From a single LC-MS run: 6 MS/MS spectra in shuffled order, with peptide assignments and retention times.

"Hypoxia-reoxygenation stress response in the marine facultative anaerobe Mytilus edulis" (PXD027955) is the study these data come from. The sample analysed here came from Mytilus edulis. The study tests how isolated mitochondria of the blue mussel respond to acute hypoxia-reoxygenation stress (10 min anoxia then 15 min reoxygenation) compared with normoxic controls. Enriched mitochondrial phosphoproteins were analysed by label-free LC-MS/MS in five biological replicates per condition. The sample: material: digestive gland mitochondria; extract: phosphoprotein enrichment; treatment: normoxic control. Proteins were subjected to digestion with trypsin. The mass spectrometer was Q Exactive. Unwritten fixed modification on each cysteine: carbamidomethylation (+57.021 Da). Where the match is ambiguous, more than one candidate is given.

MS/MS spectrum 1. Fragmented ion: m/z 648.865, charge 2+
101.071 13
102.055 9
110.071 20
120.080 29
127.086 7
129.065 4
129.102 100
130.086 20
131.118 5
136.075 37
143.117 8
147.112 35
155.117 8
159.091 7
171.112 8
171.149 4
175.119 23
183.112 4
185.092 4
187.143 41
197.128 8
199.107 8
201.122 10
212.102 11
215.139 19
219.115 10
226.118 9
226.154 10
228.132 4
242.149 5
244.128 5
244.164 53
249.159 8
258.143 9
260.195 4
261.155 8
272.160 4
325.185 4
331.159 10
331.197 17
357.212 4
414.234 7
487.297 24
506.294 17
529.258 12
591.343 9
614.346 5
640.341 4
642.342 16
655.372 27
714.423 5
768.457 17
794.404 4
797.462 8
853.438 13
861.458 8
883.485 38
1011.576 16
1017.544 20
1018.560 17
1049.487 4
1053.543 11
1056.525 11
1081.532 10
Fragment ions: 129.10 y1-18, 244.16 y2, 883.49 y8, 147.11 y1, 655.37 y6, 130.09 y1-17, 768.46 y7, 506.29 y9^2, 331.20 y3, 642.34 b6, 1011.58 y9, 853.44 b8, 529.26 b5, 1053.54 b10, 226.15 y2-18, 591.34 y11^2, 258.14 a3, 414.23 b4, 614.35 a6, 325.19 int(LPN), 357.21 int(IKD), 640.34 precursor-17^2
Rank 1: DGIKDLPNISPK 0.99
Probable co-eluting peptide: TLGYM[+15.9949]NIALQR/2 at m/z 648.34, with 175.12 y1, 215.14 b2, 272.16 b3, 487.30 y4, 714.42 y6, 861.46 y7
RT: 72.2 min

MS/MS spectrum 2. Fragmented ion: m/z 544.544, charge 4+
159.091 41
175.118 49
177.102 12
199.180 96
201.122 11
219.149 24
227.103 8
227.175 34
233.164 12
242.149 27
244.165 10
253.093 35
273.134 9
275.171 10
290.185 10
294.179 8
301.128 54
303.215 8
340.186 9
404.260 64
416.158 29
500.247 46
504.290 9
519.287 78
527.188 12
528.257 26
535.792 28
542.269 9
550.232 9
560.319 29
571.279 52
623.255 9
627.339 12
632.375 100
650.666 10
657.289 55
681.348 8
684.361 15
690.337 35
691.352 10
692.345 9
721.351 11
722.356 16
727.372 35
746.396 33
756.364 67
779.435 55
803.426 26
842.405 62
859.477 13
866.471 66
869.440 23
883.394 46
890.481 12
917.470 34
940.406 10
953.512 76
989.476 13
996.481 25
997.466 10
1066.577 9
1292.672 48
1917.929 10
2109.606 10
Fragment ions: 632.38 y5, 199.18 a2, 519.29 y4, 953.51 y8, 866.47 y7, 404.26 y3, 779.44 y6, 175.12 y1, 1292.67 y11, 690.34 b12-17^2, 227.18 b2, 416.16 int(YHD), 340.19 int(PEL), 542.27 int(LQYH), 1066.58 y9, 303.22 y2
Rank 1: LLLQYHDPELSSFLDTKR 0.99
RT: 103.2 min

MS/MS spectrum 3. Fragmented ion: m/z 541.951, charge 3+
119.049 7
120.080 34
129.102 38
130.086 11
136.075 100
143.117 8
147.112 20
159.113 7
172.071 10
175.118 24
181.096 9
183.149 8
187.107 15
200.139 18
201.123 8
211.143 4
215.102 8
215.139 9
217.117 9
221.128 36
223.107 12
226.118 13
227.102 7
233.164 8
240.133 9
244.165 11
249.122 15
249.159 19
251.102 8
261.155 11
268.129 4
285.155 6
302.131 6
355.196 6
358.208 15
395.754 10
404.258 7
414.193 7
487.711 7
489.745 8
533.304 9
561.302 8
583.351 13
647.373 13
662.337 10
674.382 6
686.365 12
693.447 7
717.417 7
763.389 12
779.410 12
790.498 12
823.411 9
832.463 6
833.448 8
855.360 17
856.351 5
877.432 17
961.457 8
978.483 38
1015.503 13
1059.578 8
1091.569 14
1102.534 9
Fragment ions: 978.48 y8, 120.08 immonium F, 175.12 y1, 877.43 y7, 1091.57 y9, 763.39 y6, 662.34 y5, 172.07 b2, 533.30 y4, 489.75 y8^2, 961.46 y8-17, 404.26 y3, 285.16 b3, 268.13 b3-17
Rank 1: NGLTFITNTEETKR 0.99
RT: 65.2 min

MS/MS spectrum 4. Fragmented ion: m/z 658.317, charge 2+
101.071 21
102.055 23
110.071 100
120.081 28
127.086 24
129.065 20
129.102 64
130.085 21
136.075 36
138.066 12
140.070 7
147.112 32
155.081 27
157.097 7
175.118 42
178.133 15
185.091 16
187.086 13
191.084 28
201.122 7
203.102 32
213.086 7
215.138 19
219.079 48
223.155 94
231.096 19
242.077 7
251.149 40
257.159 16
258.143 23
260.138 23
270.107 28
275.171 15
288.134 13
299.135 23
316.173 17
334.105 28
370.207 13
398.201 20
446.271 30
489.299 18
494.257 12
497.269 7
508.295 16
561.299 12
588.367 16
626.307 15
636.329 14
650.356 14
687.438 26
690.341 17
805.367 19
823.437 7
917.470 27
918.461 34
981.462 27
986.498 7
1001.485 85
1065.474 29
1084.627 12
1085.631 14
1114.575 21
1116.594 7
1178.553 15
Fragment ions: 110.07 immonium H, 223.16 a2, 1001.49 y9-64, 175.12 y1, 251.15 b2, 918.46 y8, 446.27 y4, 1065.47 y9, 102.06 immonium E, 1114.58 y10-64, 805.37 y7, 690.34 y6, 1178.55 y10, 561.30 y5
Rank 1: HIM[+15.9949]IDEDLSAR 0.99
RT: 55.8 min

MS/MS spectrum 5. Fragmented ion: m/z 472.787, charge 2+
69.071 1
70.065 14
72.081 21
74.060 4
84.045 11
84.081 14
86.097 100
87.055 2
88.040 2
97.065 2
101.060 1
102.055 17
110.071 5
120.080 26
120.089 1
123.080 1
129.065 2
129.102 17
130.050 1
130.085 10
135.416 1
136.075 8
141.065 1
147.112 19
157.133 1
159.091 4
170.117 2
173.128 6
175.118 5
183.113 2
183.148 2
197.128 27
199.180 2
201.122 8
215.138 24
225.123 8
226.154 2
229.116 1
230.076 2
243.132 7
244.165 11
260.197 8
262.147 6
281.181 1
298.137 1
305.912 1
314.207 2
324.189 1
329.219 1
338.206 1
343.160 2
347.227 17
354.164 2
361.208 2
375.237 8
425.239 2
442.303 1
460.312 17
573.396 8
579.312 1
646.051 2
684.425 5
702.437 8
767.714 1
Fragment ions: 86.10 immonium L/I, 215.14 a2, 147.11 y1, 460.31 y4, 102.06 a1, 347.23 y3, 129.10 y1-18, 84.08 immonium K-17, 84.05 immonium E-18, 130.09 y1-17, 702.44 y6, 573.40 y5, 201.12 int(LS), 260.20 y2, 225.12 b2-18, 243.13 b2, 173.13 int(LS-28), 684.43 y6-18, 183.11 int(LS-18), 354.16 b3-18, 314.21 int(ILS), 442.30 y4-18, 329.22 y3-18
Rank 1: ELEILSIK 0.99
RT: 94.2 min

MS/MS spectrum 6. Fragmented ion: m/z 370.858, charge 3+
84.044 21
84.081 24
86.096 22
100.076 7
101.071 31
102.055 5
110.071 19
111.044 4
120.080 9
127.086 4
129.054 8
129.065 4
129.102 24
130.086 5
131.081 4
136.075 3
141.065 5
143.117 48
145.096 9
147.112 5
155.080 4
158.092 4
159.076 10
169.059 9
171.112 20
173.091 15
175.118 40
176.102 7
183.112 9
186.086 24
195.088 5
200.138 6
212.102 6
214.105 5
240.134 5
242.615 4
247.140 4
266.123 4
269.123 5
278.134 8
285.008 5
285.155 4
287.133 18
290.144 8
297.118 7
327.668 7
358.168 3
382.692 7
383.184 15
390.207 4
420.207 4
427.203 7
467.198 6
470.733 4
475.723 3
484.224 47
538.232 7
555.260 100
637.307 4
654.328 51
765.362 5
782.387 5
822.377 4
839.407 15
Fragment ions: 555.26 y5, 654.33 y6, 143.12 a2, 484.22 y4, 175.12 y1, 101.07 immonium Q, 186.09 int(GQ), 84.04 immonium Q-17, 171.11 b2, 110.07 immonium H, 287.13 int(TGQ), 839.41 y8, 173.09 int(AT), 383.18 y7-17^2, 159.08 int(TG), 145.10 int(AT-28), 278.13 y5^2, 290.14 y2, 327.67 y6^2, 427.20 y3, 382.69 y7-18^2, 538.23 y5-17, 467.20 y4-17, 782.39 y7, 195.09 int(GH), 214.11 y3^2, 765.36 y7-17, 141.07 int(TG-18), 269.12 int(TGQ-18), 420.21 y8^2, 242.62 y4^2, 158.09 y1-17, 637.31 y6-17, 266.12 int(AGH), 470.73 y9^2, 155.08 int(AT-18), 285.16 int(GQV), 131.08 int(TG-28), 822.38 y8-17, 129.07 int(AG), 358.17 int(ATGQ)
Rank 1: VATGQVAGHDR 0.99
RT: 12.0 min